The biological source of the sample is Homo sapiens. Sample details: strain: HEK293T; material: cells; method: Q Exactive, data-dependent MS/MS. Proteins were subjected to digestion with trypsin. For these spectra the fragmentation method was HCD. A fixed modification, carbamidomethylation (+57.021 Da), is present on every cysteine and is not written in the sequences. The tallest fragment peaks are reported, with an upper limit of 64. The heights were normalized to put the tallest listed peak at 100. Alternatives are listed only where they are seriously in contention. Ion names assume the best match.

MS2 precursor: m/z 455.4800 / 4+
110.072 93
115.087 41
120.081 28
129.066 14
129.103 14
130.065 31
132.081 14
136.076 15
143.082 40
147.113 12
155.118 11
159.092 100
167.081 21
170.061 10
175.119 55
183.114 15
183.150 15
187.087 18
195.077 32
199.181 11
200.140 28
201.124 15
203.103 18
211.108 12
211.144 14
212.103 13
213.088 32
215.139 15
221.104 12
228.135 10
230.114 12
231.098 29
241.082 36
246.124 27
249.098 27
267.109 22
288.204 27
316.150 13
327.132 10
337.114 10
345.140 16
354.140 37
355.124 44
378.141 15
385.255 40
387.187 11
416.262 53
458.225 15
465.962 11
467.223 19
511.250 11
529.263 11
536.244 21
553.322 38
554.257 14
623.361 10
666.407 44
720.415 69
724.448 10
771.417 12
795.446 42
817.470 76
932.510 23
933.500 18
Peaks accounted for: immonium H 110.072; immonium W 159.092; y1 175.119; a2 230.114; b2-17 241.082; y2 288.204; b3-18 354.140; b3-17 355.124; y3 416.262; b4-18 467.223; y4 553.322; b5-18 554.257; y5 666.407; y6 795.446; y7 932.510
Proposed sequence: QENLSWQ(deam)HELHQLR
Estimated confidence: medium
Other possibilities: QENLSWQHELHQLR picked at isotope +1 (very low)
Protein match: Golgin subfamily B member 1 (GOLGB1, Q14789); Residues: 2940-2953; Taxon: Homo sapiens